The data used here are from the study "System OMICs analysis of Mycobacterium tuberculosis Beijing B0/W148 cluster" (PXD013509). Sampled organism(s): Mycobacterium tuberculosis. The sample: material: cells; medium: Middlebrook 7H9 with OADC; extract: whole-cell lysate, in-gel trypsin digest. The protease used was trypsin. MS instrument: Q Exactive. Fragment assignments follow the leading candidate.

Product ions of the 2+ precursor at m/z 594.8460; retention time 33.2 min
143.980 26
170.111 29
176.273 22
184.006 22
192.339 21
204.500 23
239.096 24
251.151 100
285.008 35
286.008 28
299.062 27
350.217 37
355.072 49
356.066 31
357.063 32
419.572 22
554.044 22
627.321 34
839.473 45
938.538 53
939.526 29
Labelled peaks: 251.151: b2 | 350.217: b3 | 627.321: y6 | 839.473: y8 | 938.538: y9
Best match: LHVVLPGSPNR [probable]
Molecular formula: C53H89N17O14
Error: -0.0 ppm
Bonds covered: 3 of 10
Measured neutral mass: 1187.677 Da